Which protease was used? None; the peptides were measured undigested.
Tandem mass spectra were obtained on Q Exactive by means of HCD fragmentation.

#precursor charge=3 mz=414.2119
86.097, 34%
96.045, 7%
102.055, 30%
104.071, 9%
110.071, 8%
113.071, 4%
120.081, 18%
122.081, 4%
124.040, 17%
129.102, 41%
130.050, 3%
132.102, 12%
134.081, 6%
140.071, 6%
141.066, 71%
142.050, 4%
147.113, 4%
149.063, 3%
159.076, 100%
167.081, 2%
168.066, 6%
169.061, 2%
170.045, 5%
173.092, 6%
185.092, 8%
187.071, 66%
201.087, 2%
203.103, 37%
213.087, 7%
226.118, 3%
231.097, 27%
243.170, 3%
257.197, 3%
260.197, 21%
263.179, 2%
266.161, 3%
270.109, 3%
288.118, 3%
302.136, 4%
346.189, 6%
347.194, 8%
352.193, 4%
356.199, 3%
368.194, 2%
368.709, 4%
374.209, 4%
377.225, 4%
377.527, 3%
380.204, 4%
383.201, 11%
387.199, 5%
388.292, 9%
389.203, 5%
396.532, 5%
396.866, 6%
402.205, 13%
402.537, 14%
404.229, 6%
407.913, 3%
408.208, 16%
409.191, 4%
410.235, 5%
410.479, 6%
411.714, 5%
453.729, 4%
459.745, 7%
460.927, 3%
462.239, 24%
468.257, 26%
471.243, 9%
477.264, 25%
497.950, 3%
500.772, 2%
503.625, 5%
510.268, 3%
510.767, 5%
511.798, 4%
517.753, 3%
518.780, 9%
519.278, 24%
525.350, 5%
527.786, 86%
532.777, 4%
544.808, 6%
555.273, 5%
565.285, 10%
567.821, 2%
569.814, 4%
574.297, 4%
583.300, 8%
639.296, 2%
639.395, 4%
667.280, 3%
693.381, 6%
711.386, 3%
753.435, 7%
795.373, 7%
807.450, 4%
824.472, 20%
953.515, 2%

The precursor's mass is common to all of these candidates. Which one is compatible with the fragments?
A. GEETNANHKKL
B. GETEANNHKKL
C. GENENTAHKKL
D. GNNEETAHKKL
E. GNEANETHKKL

B

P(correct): 90%
Peaks accounted for:
mz,ion
86.10,immonium L/I
102.06,immonium E
110.07,immonium H
132.10,y(1)
159.08,a(2)
169.06,b(2)-H2O
173.09,internal-EA-CO
187.07,b(2)
201.09,internal-EA
203.10,internal-ET-CO
213.09,internal-ET-H2O
231.10,internal-ET
243.17,y(2)-NH3
257.20,internal-KK
260.20,y(2)
263.18,y(4)++
266.16,internal-HK
270.11,b(3)-H2O
288.12,b(3)
302.14,internal-TEA
352.19,y(9)+++
368.71,y(6)-NH3++
377.23,y(6)++
380.20,internal-NHK
388.29,y(3)
404.23,y(7)-NH3++
408.21,prec-H2O+++
468.26,y(8)-H2O++
477.26,y(8)++
518.78,y(9)-H2O++
519.28,y(9)-NH3++
525.35,y(4)
527.79,y(9)++
555.27,b(10)++
583.30,y(10)-H2O++
639.40,y(5)
753.44,y(6)
807.45,y(7)-NH3
824.47,y(7)
953.52,y(8)